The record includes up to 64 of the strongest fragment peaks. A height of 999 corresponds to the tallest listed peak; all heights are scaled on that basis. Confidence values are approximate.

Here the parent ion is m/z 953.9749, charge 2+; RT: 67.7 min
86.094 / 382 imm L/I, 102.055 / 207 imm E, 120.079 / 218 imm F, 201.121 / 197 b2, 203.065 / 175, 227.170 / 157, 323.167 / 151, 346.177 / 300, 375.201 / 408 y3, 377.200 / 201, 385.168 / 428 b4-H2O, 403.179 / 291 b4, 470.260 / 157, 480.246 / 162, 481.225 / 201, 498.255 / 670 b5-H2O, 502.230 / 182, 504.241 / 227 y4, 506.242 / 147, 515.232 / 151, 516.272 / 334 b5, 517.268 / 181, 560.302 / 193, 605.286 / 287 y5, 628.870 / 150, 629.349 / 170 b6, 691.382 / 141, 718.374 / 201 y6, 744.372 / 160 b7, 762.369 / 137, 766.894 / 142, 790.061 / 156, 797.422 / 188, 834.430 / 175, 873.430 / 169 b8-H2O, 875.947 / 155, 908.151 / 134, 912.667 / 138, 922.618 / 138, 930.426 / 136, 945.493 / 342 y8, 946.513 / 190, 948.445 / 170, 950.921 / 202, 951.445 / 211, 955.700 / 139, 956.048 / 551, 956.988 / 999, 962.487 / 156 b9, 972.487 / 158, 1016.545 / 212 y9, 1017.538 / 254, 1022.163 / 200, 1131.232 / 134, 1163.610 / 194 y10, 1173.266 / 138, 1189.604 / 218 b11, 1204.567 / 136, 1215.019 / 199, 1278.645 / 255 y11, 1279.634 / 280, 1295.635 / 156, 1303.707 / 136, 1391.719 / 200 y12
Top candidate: SIDSIIDFAQVITEAER
How sure: 45%
Alternative assignments: SIDSIIDFAQVLTEAER [45%]
Neutral mass: 1905.935 Da

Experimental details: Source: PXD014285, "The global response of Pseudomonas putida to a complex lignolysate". The sample was sourced from Pseudomonas putida KT2440. The sample: strain: KT2440; material: cell pellet; time: 10 hours. The sample was digested using trypsin. Note that the instrument was 6550 iFunnel Q-TOF LC/MS.